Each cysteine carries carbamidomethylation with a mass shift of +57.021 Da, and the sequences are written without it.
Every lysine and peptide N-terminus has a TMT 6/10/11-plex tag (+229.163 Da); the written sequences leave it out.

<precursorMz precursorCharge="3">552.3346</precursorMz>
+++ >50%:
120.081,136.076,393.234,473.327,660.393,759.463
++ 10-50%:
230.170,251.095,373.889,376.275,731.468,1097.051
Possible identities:
1. YPLGVYFLPK 99%
Mods: only the fixed ones
Formula: C78[13C]8H129N13[15N]2O17
Calculated monoisotopic mass: 1653.9900 Da
Mass error: -4.8 ppm
Taxon: Danio rerio
Observed mass: 1653.982 Da
Order not shown by the fragments: P2-G4, Y6-L8
Peak annotations: 473.327 = y2, 120.081 = imm(F), 136.076 = imm(Y), 660.393 = b4, 393.234 = b1, 759.463 = b5, 230.170 = whole tag, 376.275 = y1, 731.468 = a5

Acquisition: Biological source: Danio rerio. Peptides were produced with trypsin as the protease. The spectra were recorded on Q Exactive.